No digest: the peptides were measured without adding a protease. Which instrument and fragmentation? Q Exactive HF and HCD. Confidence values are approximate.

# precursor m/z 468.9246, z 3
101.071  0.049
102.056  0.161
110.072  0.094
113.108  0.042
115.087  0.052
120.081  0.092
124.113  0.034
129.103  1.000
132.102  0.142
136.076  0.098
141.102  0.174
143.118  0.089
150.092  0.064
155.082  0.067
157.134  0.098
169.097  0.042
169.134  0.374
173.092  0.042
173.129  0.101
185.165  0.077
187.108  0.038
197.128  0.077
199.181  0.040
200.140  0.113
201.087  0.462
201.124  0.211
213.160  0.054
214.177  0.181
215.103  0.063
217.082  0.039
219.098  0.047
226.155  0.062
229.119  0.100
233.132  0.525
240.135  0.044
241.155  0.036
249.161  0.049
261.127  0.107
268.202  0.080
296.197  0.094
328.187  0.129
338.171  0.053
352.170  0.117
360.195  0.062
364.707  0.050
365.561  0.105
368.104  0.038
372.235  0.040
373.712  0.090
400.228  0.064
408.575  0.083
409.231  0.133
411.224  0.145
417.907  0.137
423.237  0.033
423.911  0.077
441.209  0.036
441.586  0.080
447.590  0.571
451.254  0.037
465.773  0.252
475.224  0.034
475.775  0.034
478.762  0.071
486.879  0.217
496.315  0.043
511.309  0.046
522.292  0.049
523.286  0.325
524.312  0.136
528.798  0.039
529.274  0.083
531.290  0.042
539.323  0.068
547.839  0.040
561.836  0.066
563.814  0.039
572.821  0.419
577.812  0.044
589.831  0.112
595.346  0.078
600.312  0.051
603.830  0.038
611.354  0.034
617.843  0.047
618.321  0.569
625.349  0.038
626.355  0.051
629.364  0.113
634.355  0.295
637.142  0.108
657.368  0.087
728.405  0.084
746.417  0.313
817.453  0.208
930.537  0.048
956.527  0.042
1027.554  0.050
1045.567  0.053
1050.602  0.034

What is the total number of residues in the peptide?
Length: 13 residues.

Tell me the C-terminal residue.
Alanine, symbol A.

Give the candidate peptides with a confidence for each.
M(ox)LVDLAKSRGVEA (0.99)

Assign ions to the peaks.
102.056: imm(E)
197.128: b2-CH4SO
201.087: y2-H2O
219.098: y2
233.132: a2
261.127: b2
296.197: b3-CH4SO
328.187: internal LVD
360.195: b3
364.707: y7-H2O++
372.235: internal KSR
373.712: y7++
400.228: y8-H2O++
409.231: y8++
411.224: b4-CH4SO
447.590: prec-CH4SO+++
465.773: y9++
475.224: b4
523.286: y10++
524.312: b5-CH4SO
531.290: y5
563.814: y11-H2O++
572.821: y11++
595.346: b6-CH4SO
600.312: y6-H2O
618.321: y6
629.364: y12++
728.405: y7-H2O
746.417: y7
817.453: y8
930.537: y9
1027.554: y10-H2O
1045.567: y10

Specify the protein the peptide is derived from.
Glucose-6-phosphate isomerase (GPI, P06744), residues 67 to 79.

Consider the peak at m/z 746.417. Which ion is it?
m/z 746.417 = y7; the last 7 residues (KSRGVEA), charge 1+.

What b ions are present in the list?
b2, b3 and b4.

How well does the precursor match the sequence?
The calculated m/z is 468.9220, so the error is +5.5 ppm.